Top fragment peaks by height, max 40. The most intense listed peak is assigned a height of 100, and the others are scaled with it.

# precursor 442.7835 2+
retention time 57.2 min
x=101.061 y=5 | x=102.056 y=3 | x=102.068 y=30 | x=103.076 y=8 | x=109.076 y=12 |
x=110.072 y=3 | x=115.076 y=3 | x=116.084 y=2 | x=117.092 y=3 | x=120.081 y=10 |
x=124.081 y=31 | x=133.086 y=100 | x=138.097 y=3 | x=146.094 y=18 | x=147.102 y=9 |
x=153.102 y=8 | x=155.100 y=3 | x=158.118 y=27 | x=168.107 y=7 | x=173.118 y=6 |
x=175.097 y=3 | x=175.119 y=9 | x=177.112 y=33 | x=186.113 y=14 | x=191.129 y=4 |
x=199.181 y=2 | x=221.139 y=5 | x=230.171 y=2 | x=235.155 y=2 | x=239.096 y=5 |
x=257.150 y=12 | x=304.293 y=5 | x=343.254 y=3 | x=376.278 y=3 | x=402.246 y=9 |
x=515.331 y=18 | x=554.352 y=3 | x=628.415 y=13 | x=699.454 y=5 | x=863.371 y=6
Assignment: [Acetyl]-TLLQLVR
Assignment confidence: strong
Modified residues: acetylation on the N-terminus
Formula: C40H73N11O11
Calculated mass: 883.5491 Da
Intensity explained: 12%
Cleavages seen: 3 of 6
Source protein: NADH dehydrogenase [ubiquinone] 1 beta subcomplex subunit 1 (Ndufb1, P0DN35)
Position in protein: 2-8
Neutral mass: 883.552 Da
Peak identities: 175.119 y(1)+, 257.150 b(2)+, 515.331 y(4)+, 628.415 y(5)+

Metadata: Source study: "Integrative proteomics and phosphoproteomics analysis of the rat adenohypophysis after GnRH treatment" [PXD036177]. Material from Rattus norvegicus was analysed. Sample details: material: adenohypophysis; multiplexed conditions: negative control and GnRH (gonadorelin) treated. Peptides were produced with trypsin as the protease. The peptide ions were fragmented by HCD; the mass spectrometer was Q Exactive HF.